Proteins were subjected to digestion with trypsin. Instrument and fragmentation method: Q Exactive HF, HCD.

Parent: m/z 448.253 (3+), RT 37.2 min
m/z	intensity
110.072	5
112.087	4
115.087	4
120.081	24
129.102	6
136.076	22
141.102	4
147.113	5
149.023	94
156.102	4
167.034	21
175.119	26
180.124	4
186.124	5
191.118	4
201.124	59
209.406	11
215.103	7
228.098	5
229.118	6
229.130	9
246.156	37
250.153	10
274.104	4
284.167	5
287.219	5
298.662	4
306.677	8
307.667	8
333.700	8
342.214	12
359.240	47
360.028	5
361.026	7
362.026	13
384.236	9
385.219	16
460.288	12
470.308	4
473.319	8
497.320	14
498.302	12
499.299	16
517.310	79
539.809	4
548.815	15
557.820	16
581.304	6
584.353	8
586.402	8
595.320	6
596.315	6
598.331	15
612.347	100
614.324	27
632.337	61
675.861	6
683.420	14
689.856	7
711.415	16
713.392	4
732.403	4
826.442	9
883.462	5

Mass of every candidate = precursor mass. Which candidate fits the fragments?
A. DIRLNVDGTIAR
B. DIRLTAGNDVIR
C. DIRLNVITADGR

DIRLNVDGTIAR, choice A. Compare the matched b and y ions: 16 for A, 5 for B and 9 for C.

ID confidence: confident
Fragment assignments: 112.087 is immonium R-NH3, 175.119 is y1, 180.124 is y3++, 201.124 is a2, 215.103 is int. VD, 229.118 is b2, 229.130 is y2-NH3, 246.156 is y2, 250.153 is y5-H2O++, 274.104 is int. DGT, 306.677 is b5++, 307.667 is y6-H2O++, 342.214 is y3-NH3, 359.240 is y3, 384.236 is int. RLN, 385.219 is b3, 460.288 is y4, 470.308 is a4, 497.320 is int. IRLN, 498.302 is b4, 499.299 is y5-H2O, 517.310 is y5, 548.815 is y10-H2O++, 557.820 is y10++, 584.353 is a5, 595.320 is b5-NH3, 612.347 is b5, 614.324 is y6-H2O, 632.337 is y6, 683.420 is a6, 711.415 is b6, 713.392 is y7-H2O, 826.442 is b7, 883.462 is b8